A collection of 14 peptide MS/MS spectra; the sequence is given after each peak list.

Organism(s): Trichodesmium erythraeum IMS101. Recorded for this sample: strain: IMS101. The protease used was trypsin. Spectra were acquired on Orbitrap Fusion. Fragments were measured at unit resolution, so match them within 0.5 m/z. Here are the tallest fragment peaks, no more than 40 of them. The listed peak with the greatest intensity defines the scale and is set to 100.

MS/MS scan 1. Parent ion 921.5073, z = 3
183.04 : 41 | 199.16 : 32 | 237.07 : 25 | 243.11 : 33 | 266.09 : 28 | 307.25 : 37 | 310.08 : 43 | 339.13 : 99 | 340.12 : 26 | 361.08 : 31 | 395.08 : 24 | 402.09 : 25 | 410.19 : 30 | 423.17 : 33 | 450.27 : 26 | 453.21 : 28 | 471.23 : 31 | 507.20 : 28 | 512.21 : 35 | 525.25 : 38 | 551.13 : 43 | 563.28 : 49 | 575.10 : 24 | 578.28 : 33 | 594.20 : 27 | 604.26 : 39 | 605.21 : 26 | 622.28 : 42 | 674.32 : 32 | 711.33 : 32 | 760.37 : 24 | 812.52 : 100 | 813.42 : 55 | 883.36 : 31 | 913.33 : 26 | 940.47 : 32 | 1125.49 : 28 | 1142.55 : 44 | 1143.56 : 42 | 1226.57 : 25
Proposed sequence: [Gln->pyro-Glu]-QTPLQANFGANVLALVNSEPQLLTLK - 0.90
Elemental formula: C125H204N32O38; Calculated mass: 2761.5014 Da; Intensity explained: 40%; Cleavages seen: 9 of 25; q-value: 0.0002; Protein: DNA gyrase subunit A (gyrA, Q10X34); Residues: 327-352; Organism: Trichodesmium erythraeum
Interpreted peaks: 310.08 -> b3, 361.08 -> y3, 395.08 -> a4, 423.17 -> b4, 551.13 -> b5, 594.20 -> a6, 604.26 -> b6-18, 622.28 -> b6, 812.52 -> y7, 813.42 -> y7 isotope, 883.36 -> b8, 940.47 -> y18^2 or b9, 1125.49 -> b11, 1142.55 -> y10

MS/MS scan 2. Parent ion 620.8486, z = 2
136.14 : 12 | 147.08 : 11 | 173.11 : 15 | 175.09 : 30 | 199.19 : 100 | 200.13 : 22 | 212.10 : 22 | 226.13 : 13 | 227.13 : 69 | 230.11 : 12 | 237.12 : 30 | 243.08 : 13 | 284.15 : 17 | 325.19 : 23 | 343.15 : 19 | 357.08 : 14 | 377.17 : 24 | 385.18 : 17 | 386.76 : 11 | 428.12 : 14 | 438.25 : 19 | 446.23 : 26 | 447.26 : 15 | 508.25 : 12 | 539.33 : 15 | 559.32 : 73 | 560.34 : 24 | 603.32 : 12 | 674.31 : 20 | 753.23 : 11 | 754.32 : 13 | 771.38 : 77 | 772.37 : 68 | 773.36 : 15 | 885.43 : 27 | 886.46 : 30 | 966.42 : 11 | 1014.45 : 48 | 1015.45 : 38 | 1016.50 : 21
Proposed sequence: LLENPDLGTLR - 0.99
Elemental formula: C54H93N15O18; Calculated mass: 1239.6823 Da; Intensity explained: 54%; Cleavages seen: 7 of 10; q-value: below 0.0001; Protein: Uncharacterized protein (Tery_3541, Q10YP6); Residues: 23-33; Organism: Trichodesmium erythraeum
Interpreted peaks: 175.09 -> y1, 199.19 -> a2, 227.13 -> b2, 428.12 -> y4-18, 446.23 -> y4, 539.33 -> a5, 559.32 -> y5, 560.34 -> y5 isotope, 674.31 -> y6, 754.32 -> y7-17, 771.38 -> y7, 885.43 -> y8, 1014.45 -> y9, 1015.45 -> y9 isotope

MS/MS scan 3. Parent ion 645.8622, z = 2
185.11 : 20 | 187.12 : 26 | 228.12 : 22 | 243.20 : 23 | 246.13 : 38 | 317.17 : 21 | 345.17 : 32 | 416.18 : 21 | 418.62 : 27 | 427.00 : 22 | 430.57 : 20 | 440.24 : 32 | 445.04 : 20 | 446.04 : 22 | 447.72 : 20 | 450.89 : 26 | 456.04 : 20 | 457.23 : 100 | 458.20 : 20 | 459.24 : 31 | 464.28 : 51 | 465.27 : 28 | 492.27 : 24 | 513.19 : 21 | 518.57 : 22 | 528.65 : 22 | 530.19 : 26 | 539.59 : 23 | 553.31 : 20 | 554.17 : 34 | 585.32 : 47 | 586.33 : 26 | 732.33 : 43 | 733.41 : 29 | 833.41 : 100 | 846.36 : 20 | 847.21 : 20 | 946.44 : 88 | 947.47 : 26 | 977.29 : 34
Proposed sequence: TSGVLTFKPGQR - 0.99
Elemental formula: C57H95N17O17; Calculated mass: 1289.7092 Da; Intensity explained: 45%; Cleavages seen: 6 of 11; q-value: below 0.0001; Protein: Na-Ca exchanger/integrin-beta4 (Tery_1906, Q114B3); Organism: Trichodesmium erythraeum
Interpreted peaks: 228.12 -> b3-18, 246.13 -> b3, 317.17 -> a4, 345.17 -> b4, 440.24 -> b5-18, 457.23 -> y4, 458.20 -> b5, 585.32 -> y5, 732.33 -> y6, 833.41 -> y7, 946.44 -> y8, 947.47 -> y8 isotope

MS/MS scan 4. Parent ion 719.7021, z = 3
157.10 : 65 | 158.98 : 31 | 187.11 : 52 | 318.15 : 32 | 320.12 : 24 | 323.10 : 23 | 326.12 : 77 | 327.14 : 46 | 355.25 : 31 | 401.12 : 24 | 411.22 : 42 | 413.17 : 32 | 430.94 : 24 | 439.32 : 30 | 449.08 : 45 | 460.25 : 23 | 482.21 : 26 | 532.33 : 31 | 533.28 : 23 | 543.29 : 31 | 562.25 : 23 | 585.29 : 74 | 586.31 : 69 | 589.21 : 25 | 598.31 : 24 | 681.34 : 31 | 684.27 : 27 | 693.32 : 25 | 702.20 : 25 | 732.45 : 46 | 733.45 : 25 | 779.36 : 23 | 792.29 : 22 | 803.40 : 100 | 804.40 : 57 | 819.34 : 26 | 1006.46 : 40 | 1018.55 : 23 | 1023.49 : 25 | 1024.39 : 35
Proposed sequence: GDFEIWTYGATIAFPDLLK - 0.90
Elemental formula: C104H149N21O29; Calculated mass: 2156.0830 Da; Intensity explained: 38%; Cleavages seen: 8 of 18; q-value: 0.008; Protein: Carbohydrate-selective porin OprB (Tery_1234, Q116J0); Residues: 541-559; Organism: Trichodesmium erythraeum
Interpreted peaks: 158.98 -> immonium W, 187.11 -> y3^2, 320.12 -> b3, 355.25 -> y3-18, 449.08 -> b4, 562.25 -> b5, 585.29 -> y5, 732.45 -> y6, 733.45 -> y6 isotope, 803.40 -> y7, 804.40 -> y7 isotope, 1006.46 -> b18^2

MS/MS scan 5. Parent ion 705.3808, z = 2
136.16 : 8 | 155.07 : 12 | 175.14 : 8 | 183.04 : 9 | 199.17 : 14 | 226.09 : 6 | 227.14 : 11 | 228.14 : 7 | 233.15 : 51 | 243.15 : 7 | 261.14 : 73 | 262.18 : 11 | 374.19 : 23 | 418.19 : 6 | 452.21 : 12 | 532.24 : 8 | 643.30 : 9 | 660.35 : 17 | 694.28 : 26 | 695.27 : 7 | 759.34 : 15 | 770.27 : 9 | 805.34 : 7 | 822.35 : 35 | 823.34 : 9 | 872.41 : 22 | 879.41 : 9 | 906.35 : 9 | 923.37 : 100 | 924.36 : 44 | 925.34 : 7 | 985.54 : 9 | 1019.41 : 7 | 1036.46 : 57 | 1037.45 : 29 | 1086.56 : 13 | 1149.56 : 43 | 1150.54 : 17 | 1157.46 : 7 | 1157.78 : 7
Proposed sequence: FLLITQNQNYR - 0.99
Elemental formula: C64H100N18O18; Calculated mass: 1408.7463 Da; Intensity explained: 73%; Cleavages seen: 7 of 10; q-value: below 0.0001; Protein: Sucraseferredoxin-like (Tery_3033, Q10ZZ0); Residues: 66-76; Organism: Trichodesmium erythraeum
Interpreted peaks: 136.16 -> immonium Y, 175.14 -> y1, 233.15 -> a2, 243.15 -> b2-18, 261.14 -> b2, 374.19 -> b3, 452.21 -> y3, 694.28 -> y5, 695.27 -> y5 isotope, 805.34 -> y6-17, 822.35 -> y6, 823.34 -> y6 isotope, 906.35 -> y7-17, 923.37 -> y7, 924.36 -> y7 isotope, 1019.41 -> y8-17, 1036.46 -> y8, 1037.45 -> y8 isotope, 1149.56 -> y9, 1150.54 -> y9 isotope

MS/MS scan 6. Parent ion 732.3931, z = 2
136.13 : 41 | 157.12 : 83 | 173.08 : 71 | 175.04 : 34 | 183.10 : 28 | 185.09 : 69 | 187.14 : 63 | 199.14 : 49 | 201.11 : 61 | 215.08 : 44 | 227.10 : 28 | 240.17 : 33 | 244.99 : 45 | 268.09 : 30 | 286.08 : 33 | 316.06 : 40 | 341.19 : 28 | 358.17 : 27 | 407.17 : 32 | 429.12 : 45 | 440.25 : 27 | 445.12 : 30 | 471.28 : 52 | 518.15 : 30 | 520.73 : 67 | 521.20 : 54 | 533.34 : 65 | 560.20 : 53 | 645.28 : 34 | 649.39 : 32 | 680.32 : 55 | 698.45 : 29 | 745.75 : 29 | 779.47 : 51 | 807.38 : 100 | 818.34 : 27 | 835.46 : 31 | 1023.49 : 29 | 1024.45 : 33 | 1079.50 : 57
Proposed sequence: AITVDEWELLFK - 0.99
Elemental formula: C70H106N14O20; Calculated mass: 1462.7708 Da; Intensity explained: 22%; Cleavages seen: 6 of 11; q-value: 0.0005; Protein: KAP NTPase domain-containing protein (Tery_3770, Q10Y56); Residues: 389-400; Organism: Trichodesmium erythraeum
Interpreted peaks: 157.12 -> a2, 185.09 -> b2, 268.09 -> b3-18, 286.08 -> b3, 407.17 -> y3, 649.39 -> y5, 818.34 -> y6-17, 835.46 -> y6, 1079.50 -> y8

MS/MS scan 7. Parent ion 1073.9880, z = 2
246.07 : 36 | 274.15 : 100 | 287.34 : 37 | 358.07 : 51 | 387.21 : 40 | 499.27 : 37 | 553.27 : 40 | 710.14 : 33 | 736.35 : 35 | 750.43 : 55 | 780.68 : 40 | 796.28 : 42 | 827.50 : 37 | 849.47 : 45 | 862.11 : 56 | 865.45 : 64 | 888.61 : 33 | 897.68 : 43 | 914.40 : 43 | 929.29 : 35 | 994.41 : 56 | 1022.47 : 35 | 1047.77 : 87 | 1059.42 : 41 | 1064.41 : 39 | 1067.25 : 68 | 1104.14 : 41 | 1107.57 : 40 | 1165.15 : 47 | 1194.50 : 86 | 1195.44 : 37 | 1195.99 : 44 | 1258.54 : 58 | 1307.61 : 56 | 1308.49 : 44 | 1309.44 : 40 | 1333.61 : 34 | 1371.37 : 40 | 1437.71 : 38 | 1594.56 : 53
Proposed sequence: IC[Carbamidomethyl]NTASELSIEEYM[Oxidation]SLDR - 0.90
Elemental formula: C88H143N23O35S2; Calculated mass: 2145.9558 Da; Intensity explained: 14%; Cleavages seen: 4 of 17; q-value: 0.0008; Protein: Late competence development protein ComFB (Tery_1169, Q116P4); Residues: 27-44; Organism: Trichodesmium erythraeum
Interpreted peaks: 246.07 -> a2, 274.15 -> b2, 929.29 -> y7, 1258.54 -> y10, 1371.37 -> y11

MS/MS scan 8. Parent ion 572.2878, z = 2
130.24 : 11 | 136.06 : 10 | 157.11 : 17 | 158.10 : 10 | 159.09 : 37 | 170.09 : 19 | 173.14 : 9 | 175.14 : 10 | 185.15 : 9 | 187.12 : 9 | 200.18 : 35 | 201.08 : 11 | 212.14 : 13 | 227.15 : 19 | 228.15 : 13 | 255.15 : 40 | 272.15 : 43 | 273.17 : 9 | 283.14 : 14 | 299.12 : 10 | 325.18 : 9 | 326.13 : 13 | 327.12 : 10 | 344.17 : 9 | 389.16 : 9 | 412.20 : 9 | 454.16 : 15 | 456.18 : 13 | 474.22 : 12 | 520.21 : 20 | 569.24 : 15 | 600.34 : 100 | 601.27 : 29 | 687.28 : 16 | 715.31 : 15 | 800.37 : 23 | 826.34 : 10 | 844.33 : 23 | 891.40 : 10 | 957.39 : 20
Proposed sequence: WLEDPNLEK - 0.99
Elemental formula: C52H78N12O17; Calculated mass: 1142.5608 Da; Intensity explained: 34%; Cleavages seen: 5 of 8; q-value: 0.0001; Protein: prolyl oligopeptidase (Tery_3157, Q10ZN9); Residues: 33-41; Organism: Trichodesmium erythraeum
Interpreted peaks: 272.15 -> a2, 389.16 -> y3, 600.34 -> y5, 601.27 -> y5 isotope, 715.31 -> y6, 826.34 -> y7-18, 844.33 -> y7, 957.39 -> y8

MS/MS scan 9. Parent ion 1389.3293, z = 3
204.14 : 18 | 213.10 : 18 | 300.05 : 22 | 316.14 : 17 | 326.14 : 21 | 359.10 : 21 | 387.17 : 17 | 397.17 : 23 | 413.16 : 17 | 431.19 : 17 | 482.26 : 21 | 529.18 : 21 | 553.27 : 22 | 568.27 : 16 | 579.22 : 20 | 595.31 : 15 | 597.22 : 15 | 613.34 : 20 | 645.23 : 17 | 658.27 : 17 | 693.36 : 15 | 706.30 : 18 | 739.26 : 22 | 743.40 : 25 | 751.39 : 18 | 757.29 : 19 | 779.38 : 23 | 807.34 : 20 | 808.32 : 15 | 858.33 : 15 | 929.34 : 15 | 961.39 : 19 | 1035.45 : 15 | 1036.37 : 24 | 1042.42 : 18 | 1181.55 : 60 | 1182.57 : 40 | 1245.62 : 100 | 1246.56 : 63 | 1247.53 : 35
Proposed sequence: EVAVDGWVGGFEQSNPAFAYPSPDLSSLPILDNM[Oxidation]DNIGK - 0.90
Elemental formula: C186H277N45O62S; Calculated mass: 4164.9626 Da; Intensity explained: 32%; Cleavages seen: 8 of 38; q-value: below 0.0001; Protein: Uncharacterized protein (Tery_4957, Q10V53); Residues: 126-164; Organism: Trichodesmium erythraeum
Interpreted peaks: 204.14 -> y2, 300.05 -> b3, 413.16 -> y4-18, 431.19 -> y4, 529.18 -> y5-17, 553.27 -> b6-18, 693.36 -> y6, 739.26 -> b7-18, 757.29 -> b7, 807.34 -> y7, 1035.45 -> y9, 1245.62 -> y11

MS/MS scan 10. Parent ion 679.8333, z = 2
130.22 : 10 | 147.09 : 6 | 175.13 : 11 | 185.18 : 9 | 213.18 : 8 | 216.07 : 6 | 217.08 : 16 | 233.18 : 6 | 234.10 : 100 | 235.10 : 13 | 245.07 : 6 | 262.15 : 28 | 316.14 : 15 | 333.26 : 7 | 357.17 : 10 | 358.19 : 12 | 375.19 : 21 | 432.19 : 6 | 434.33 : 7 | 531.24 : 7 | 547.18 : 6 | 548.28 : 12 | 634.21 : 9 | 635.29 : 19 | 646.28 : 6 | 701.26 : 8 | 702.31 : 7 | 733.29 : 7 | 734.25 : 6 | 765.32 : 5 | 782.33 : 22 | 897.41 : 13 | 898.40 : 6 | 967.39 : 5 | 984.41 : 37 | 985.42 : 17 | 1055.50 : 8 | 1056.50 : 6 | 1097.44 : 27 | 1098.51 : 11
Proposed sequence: NFLSDFSNTVSK - 0.99
Elemental formula: C60H91N15O21; Calculated mass: 1357.6514 Da; Intensity explained: 76%; Cleavages seen: 9 of 11; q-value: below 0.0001; Protein: Isoleucine--tRNA ligase (ileS, Q10YK7); Residues: 919-930; Organism: Trichodesmium erythraeum
Interpreted peaks: 147.09 -> y1, 216.07 -> y2-18, 217.08 -> y2-17, 234.10 -> y2 or a2, 245.07 -> b2-17, 262.15 -> b2, 316.14 -> y3-17, 333.26 -> y3, 357.17 -> b3-18, 358.19 -> b3-17, 375.19 -> b3, 434.33 -> y4, 531.24 -> y5-17, 548.28 -> y5, 635.29 -> y6, 765.32 -> y7-17, 782.33 -> y7, 897.41 -> y8, 898.40 -> y8 isotope, 967.39 -> y9-17, 984.41 -> y9, 985.42 -> y9 isotope, 1097.44 -> y10, 1098.51 -> y10 isotope

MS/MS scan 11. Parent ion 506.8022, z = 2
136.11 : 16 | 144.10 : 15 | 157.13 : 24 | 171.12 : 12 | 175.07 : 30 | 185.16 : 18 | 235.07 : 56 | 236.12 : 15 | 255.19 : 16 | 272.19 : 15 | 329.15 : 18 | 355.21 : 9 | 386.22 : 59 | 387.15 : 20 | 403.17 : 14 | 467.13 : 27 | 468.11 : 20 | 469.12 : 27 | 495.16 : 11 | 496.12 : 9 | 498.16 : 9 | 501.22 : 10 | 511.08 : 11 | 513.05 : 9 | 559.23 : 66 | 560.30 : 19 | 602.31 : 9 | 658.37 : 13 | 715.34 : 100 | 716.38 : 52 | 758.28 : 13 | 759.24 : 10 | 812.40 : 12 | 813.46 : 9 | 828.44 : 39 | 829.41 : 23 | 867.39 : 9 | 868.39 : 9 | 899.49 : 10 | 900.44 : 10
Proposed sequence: LAIGVGMVPR - 0.99
Elemental formula: C45H81N13O11S; Calculated mass: 1011.5899 Da; Intensity explained: 48%; Cleavages seen: 7 of 9; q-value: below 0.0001; Protein: Sodium/hydrogen exchanger (Tery_1631, Q115B7); Residues: 406-415; Organism: Trichodesmium erythraeum
Interpreted peaks: 157.13 -> a2, 175.07 -> y1, 185.16 -> b2, 272.19 -> y2, 355.21 -> b4, 559.23 -> y5, 560.30 -> y5 isotope, 658.37 -> y6, 715.34 -> y7, 716.38 -> y7 isotope, 828.44 -> y8, 829.41 -> y8 isotope, 899.49 -> y9

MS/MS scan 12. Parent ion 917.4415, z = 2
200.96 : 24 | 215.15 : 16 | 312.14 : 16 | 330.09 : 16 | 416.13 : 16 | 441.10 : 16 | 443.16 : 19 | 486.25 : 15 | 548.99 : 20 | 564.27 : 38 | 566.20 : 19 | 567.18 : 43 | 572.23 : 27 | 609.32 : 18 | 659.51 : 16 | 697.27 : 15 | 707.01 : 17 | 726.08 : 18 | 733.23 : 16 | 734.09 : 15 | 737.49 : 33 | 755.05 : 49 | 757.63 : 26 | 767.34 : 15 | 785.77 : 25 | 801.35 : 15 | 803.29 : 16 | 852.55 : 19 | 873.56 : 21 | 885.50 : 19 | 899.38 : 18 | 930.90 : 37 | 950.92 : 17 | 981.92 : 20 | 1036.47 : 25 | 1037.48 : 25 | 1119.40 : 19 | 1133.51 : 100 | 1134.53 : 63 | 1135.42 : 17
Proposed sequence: EAELEEPPTNYTELAK - 0.90
Elemental formula: C80H124N18O31; Calculated mass: 1832.8680 Da; Intensity explained: 34%; Cleavages seen: 6 of 15; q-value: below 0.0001; Protein: Extracellular solute-binding protein, family 1 (Tery_1604, Q115E1); Residues: 162-177; Organism: Trichodesmium erythraeum
Interpreted peaks: 200.96 -> b2, 312.14 -> b3-18, 330.09 -> b3, 443.16 -> b4, 567.18 -> y10^2, 572.23 -> b5, 1036.47 -> y9, 1133.51 -> y10, 1134.53 -> y10 isotope

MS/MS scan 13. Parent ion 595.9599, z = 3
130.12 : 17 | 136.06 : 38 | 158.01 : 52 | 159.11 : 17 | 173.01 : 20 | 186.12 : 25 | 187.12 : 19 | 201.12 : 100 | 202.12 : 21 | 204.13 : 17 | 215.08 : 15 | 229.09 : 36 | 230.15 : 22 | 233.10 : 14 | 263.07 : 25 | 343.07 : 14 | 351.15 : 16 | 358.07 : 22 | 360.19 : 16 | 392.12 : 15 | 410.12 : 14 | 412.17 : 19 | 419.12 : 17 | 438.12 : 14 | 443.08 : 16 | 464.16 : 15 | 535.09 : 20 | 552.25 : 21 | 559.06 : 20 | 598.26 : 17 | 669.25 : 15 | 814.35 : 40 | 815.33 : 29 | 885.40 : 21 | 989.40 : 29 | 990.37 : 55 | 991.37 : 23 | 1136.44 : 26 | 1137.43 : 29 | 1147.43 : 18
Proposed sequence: ITQSQIETAFDNSFGK - 0.99
Elemental formula: C78H120N20O28; Calculated mass: 1784.8581 Da; Intensity explained: 24%; Cleavages seen: 8 of 15; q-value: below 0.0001; Protein: Ribonuclease T2 (Tery_3279, Q10ZD3); Residues: 282-297; Organism: Trichodesmium erythraeum
Interpreted peaks: 130.12 -> y1-17, 186.12 -> y2-18, 204.13 -> y2, 215.08 -> b2, 343.07 -> b3, 351.15 -> y3, 412.17 -> b4-18, 438.12 -> y4, 443.08 -> y8^2, 552.25 -> y5, 814.35 -> y7, 885.40 -> y8

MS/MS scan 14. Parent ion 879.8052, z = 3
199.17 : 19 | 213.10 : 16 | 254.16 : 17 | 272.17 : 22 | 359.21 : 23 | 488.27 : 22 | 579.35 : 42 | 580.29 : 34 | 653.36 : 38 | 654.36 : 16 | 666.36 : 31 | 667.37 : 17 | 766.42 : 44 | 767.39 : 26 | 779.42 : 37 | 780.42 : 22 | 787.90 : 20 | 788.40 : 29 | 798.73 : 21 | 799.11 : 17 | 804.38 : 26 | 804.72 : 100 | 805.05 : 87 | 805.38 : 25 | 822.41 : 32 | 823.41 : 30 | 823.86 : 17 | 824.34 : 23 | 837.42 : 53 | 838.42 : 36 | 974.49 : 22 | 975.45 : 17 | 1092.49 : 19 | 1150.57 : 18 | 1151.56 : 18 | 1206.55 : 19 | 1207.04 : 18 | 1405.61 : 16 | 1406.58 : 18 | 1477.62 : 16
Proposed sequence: LLPPTGNILEIASGTGEHAIFFSPR - 0.90
Elemental formula: C121H189N31O35; Calculated mass: 2636.3962 Da; Intensity explained: 50%; Cleavages seen: 9 of 24; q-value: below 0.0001; Protein: SAM-dependent methyltransferase (Tery_4757, Q10VL3); Residues: 28-52; Organism: Trichodesmium erythraeum
Interpreted peaks: 199.17 -> a2, 254.16 -> y2-18, 272.17 -> y2, 359.21 -> y3, 488.27 -> y4-18, 579.35 -> b6, 653.36 -> y5, 654.36 -> y5 isotope, 766.42 -> y6, 767.39 -> y6 isotope, 788.40 -> b8-18, 804.72 -> y23^3, 837.42 -> y7, 838.42 -> y7 isotope, 974.49 -> y8, 975.45 -> y8 isotope, 1206.55 -> y23^2, 1405.61 -> y13